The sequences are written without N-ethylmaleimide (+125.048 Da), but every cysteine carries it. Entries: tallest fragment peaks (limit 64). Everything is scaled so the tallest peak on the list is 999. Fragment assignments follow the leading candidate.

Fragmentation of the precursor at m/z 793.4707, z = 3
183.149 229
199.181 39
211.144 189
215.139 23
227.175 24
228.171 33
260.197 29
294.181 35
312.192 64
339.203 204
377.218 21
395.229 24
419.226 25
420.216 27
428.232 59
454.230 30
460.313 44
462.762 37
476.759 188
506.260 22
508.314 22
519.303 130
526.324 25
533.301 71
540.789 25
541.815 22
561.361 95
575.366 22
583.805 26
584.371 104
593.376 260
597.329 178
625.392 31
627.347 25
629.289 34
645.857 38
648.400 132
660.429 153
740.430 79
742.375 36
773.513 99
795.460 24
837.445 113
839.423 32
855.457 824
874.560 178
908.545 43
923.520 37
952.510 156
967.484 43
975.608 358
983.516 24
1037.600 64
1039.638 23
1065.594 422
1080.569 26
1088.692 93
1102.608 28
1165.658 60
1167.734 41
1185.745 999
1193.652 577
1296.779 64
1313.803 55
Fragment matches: internal PL-CO = 183.15, a2 = 199.18, internal PL = 211.14, internal LT = 215.14, b2 = 227.18, y2 = 260.20, internal PLT-H2O = 294.18, internal PLT = 312.19, internal PLQ = 339.20, b7-H2O++ = 419.23, b7++ = 428.23, internal DPLQ = 454.23, y4 = 460.31, b8++ = 476.76, internal PLTTL = 526.32, b9++ = 533.30, y5 = 561.36, y11-H2O++ = 584.37, y11++ = 593.38, b10++ = 597.33, internal PLTTLV = 625.39, b5 = 627.35, b11++ = 645.86, y12-H2O++ = 648.40, y6 = 660.43, b6 = 740.43, y7 = 773.51, b7-H2O = 837.45, b7 = 855.46, y8 = 874.56, b8 = 952.51, y9 = 975.61, a9 = 1037.60, b9 = 1065.59, y10 = 1088.69, a10 = 1165.66, y11-H2O = 1167.73, y11 = 1185.75, b10 = 1193.65, y12-NH3 = 1296.78, y12 = 1313.80
Possible peptides:
* LLDRELDPLQPLTTLVTSLLK (confidence 99%)
Modified residues: none
Precursor error: +3.0 ppm
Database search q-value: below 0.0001
From protein: Uncharacterized protein (Dmel\CG4554, Q9W246)
Protein positions: 345-365
Taxon: Drosophila melanogaster
Precursor neutral mass: 2377.390 Da
Order not shown by the fragments: D3-E5, S18-L19, L20-K21

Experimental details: The sample was taken from Drosophila melanogaster. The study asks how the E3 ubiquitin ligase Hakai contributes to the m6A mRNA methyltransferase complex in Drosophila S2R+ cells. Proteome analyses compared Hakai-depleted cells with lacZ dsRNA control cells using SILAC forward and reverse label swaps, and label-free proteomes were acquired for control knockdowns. Protein cleavage by trypsin. Fragmentation was carried out by HCD, with Q Exactive Plus as the instrument.